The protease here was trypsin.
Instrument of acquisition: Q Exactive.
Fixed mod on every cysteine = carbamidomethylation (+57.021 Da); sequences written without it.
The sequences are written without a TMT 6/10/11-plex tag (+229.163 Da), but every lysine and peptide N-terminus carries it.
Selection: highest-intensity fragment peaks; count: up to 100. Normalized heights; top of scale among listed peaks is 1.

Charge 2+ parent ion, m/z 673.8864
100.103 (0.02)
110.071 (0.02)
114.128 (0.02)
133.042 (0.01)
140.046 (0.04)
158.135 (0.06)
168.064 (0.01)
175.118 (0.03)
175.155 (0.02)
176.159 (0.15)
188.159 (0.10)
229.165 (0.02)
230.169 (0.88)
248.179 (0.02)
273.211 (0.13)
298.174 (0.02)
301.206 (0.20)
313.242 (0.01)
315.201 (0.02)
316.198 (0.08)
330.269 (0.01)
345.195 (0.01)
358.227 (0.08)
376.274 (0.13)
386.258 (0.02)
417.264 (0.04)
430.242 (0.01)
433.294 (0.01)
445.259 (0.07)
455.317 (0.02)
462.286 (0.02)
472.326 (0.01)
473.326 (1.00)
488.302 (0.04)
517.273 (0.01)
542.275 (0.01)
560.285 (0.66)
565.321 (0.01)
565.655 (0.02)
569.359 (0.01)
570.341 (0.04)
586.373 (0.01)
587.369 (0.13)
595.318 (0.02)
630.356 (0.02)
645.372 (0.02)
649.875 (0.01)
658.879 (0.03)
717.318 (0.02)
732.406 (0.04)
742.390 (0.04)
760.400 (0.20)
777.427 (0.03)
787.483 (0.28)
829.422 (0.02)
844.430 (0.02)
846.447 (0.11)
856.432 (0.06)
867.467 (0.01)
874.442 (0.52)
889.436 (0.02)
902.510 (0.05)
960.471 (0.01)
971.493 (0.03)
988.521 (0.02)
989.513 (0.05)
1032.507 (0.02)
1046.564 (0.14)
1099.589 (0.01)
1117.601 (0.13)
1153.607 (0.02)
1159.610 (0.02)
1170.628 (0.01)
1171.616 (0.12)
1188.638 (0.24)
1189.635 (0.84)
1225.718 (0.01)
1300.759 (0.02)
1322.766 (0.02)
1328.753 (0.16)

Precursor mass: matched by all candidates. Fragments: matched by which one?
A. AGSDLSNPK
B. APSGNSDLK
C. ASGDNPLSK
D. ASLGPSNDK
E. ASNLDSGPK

Candidate A. Counting the matched b and y ions gives 13 for A, 4 for B, 8 for C, 5 for D and 7 for E.

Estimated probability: 99%
Annotation: 230.169 = whole tag; 273.211 = a1; 301.206 = b1; 358.227 = b2; 376.274 = y1; 417.264 = a3; 445.259 = b3; 455.317 = y2-H2O; 473.326 = y2; 542.275 = b4-H2O; 560.285 = b4; 569.359 = y3-H2O; 570.341 = y3-NH3; 587.369 = y3; 732.406 = a6; 742.390 = b6-H2O; 760.400 = b6; 787.483 = y5; 846.447 = a7; 856.432 = b7-H2O; 874.442 = b7; 902.510 = y6; 971.493 = b8; 1046.564 = y8